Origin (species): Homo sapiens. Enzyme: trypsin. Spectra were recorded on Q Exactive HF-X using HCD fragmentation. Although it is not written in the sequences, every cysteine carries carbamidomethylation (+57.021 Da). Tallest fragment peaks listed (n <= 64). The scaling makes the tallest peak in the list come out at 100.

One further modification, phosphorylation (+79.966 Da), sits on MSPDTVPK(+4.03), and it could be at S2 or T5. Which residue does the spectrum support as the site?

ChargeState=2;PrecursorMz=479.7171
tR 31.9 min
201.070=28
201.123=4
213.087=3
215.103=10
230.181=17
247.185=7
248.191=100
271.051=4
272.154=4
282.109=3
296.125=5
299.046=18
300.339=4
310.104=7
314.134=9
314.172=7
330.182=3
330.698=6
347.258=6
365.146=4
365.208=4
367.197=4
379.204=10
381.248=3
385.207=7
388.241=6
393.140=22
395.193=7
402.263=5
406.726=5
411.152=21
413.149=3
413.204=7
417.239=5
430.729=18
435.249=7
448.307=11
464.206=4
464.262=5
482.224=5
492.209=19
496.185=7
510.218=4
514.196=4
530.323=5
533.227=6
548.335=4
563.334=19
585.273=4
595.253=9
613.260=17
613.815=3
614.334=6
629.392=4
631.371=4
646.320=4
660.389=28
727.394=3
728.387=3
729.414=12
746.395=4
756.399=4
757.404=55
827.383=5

Result: site S2, MS(+79.97)PDTVPK(+4.03). There is a fit between b2 at 299.046, y5 at 563.334 and y6 at 660.389 and S2, and none between b2 at 299.046, y5 at 563.334 and y6 at 660.389 and T5.

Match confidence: 0.99
Peak labels: 201.070 -> b2-98, 201.123 -> int(TV), 213.087 -> int(PD), 230.181 -> y2-18, 248.191 -> y2, 271.051 -> a2, 296.125 -> int(PDT-18), 299.046 -> b2, 314.134 -> int(PDT), 330.698 -> y6^2, 347.258 -> y3, 365.208 -> y7-98^2, 413.149 -> b4-98, 413.204 -> int(PDTV), 430.729 -> p-98^2, 448.307 -> y4, 514.196 -> b5-98, 563.334 -> y5, 613.260 -> b6-98, 660.389 -> y6, 729.414 -> y7-98, 827.383 -> y7